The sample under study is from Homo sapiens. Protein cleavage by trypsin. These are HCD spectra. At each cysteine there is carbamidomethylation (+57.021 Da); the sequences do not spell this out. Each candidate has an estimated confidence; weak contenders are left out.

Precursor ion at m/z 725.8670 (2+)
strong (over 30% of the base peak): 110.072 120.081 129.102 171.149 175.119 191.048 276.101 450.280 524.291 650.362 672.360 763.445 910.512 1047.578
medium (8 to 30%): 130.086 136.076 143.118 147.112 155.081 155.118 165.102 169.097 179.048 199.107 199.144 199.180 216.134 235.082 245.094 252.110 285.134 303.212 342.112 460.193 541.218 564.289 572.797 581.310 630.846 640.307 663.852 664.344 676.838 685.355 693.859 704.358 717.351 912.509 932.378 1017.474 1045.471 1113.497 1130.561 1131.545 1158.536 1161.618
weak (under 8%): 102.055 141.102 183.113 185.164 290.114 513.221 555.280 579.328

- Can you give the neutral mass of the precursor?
  Evaluating 2 × (m/z − 1.00728) gives 1449.719 Da.

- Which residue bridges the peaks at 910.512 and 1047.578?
  The two peaks differ by 137.066; this matches histidine (H), residue mass 137.059.

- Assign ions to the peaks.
  y1 +R at 175.119, y2 +K at 303.212, y3 +F at 450.280, y4 +E at 579.328, y5 +A at 650.362, y6 +I at 763.445, y7 +F at 910.512, y8 +H at 1047.578, y8++ at 524.291, y9 +N at 1161.618, y9++ at 581.310, y10++ +V at 630.846, b1 +(carb)-M(ox) at 191.048, b2 +V at 290.114, b4 +NH at 541.218, y9-NH3++ at 572.797, a4 at 513.221, parent-NH3++ at 717.351, NH internal at 252.110, HF internal at 285.134, imm E at 102.055, imm H at 110.072, imm F at 120.081

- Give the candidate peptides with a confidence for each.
  (carb)-M(ox)VNHFIAEFKR - 99%

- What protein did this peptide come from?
  Heat shock cognate 71 kDa protein (HSPA8, P11142), residues 237 to 247.

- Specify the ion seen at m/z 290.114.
  Peak at m/z 290.114, assigned b2: the first 2 residues (MV), charge 1+.

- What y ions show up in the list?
  y1, y2, y3, y4, y5, y6, y7, y8, y9 and y10.